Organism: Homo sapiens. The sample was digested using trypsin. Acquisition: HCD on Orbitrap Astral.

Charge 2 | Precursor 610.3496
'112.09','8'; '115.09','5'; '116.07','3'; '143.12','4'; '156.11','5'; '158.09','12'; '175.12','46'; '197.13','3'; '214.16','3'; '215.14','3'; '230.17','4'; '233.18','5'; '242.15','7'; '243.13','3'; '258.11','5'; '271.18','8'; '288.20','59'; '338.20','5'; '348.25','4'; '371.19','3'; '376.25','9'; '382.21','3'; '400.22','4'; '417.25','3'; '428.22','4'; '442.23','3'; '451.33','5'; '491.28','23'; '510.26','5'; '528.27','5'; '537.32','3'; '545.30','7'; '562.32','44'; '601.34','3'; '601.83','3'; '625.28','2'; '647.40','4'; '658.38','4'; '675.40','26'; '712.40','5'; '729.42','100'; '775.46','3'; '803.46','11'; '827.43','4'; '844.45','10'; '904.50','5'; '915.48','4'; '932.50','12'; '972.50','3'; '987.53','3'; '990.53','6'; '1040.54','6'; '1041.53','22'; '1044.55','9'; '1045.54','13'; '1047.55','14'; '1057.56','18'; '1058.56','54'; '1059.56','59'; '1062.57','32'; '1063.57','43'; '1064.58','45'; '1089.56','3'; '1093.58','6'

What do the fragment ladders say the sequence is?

For the precursor at m/z 610.3496 in charge state 2+, the neutral mass is 1218.685 Da.

From a start of water plus a proton (19.018), the y ions read from the C-terminal end:
y1 175.12: +156.10 = R
y2 288.20: +113.08 = L/I
y3 417.25: +129.05 = E
y4 545.30: +128.05 = Q
y5 658.38: +113.08 = L/I
y6 729.42: +71.04 = A
y7 844.45: +115.03 = D
MH+ - last y ion: 375.24 = A with the terminal +304.21

b series, N-terminal end first, starting from the mass of a proton (1.007):
b1 376.25: +375.24 = A with the terminal +304.21
b2 491.28: +115.03 = D
b3 562.32: +71.04 = A
b4 675.40: +113.08 = L/I
b5 803.46: +128.06 = Q
b6 932.50: +129.04 = E
From the final b ion to the whole peptide (MH+ minus water): 269.18 = a gap that could be L/I + R

The peptide in the match is [+304.2071]-ADALQELR, at 1218.689 Da by calculation. Caveat: nothing in these steps tells L from I.

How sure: 99%
Peak identities:
112.09  imm. R-NH3
158.09  y1-NH3
175.12  y1
214.16  internal LQ-CO
215.14  internal EL-CO
242.15  internal LQ
243.13  internal EL
258.11  internal QE
271.18  y2-NH3
288.20  y2
348.25  a1
371.19  internal LQE
376.25  b1
400.22  y3-NH3
417.25  y3
442.23  internal ALQE
491.28  b2
528.27  y4-NH3
545.30  y4
562.32  b3
601.34  p-H2O^2
601.83  p-NH3^2
647.40  a4
658.38  y5
675.40  b4
712.40  y6-NH3
729.42  y6
775.46  a5
803.46  b5
827.43  y7-NH3
844.45  y7
904.50  a6
915.48  b6-NH3
932.50  b6